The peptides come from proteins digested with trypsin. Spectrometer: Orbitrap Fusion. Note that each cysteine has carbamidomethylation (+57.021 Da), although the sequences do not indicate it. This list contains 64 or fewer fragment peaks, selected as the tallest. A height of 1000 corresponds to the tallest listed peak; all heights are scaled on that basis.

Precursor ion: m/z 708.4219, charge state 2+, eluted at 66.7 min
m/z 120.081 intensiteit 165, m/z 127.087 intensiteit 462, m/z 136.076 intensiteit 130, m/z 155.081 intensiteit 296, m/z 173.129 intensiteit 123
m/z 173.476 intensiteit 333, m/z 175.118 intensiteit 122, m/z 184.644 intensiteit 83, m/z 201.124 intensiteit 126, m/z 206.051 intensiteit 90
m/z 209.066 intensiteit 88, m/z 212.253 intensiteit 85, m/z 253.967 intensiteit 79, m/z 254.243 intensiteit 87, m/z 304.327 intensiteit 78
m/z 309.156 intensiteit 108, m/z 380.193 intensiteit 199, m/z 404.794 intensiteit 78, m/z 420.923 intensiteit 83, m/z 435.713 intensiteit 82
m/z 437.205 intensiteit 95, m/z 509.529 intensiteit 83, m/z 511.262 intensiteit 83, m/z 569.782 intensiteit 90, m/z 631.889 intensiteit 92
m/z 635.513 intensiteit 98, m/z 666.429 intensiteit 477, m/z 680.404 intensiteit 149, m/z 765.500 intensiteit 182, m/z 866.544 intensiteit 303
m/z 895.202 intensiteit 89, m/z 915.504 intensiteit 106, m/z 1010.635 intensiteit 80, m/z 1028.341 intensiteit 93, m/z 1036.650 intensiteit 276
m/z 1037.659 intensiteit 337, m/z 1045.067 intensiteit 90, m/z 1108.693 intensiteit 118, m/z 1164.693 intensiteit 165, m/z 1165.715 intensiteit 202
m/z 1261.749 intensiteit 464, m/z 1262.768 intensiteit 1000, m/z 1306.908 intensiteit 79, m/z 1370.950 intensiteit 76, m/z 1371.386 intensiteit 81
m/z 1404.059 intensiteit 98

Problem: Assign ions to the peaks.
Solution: 127.09: a2, 155.08: b2, 175.12: y1, 309.16: b4, 380.19: b5, 666.43: y6, 765.50: y7, 866.54: y8, 1036.65: y10, 1037.66: y10 M+1, 1261.75: y13

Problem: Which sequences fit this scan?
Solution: GPPGAGLTVPPALLR
Assignment confidence: 0.99
Other candidates: none

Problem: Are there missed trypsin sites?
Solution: No missed sites.

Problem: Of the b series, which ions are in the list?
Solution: b2, b4 and b5.

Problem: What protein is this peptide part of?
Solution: SH3 and multiple ankyrin repeat domains protein 1 (Shank1, D3YZU1), residues 422 to 436.